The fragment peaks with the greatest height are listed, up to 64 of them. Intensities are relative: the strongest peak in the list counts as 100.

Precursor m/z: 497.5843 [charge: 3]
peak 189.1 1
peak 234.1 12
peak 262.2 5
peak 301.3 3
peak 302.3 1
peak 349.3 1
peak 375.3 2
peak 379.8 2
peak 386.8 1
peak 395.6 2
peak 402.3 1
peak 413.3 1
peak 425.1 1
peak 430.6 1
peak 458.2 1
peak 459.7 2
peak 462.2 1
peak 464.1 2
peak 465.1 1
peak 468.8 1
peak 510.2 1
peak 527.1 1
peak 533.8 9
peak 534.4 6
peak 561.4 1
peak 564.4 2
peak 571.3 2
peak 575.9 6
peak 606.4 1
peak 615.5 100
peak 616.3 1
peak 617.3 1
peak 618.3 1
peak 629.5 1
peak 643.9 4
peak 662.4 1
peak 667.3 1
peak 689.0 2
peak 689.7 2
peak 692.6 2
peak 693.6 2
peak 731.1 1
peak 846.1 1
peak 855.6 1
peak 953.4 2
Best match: (+57.02)-GFYIYQEGSKNK
Match confidence: likely
Competing matches: -
Assigned peaks: a(2) (234.1), b(2) (262.2), y(11)+++ (459.7), y(9)++ (533.8), y(10)++ (615.5), y(11)++ (689.0)

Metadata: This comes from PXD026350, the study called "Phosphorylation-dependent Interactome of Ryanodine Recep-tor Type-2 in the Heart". This sample is of Mus musculus origin. Recorded for this sample: material: heart ventricle lysate. Proteolytic enzyme: trypsin. MS2 spectra: CID, acquired on LTQ Orbitrap Discovery. Fragment m/z values are accurate only to about 0.5.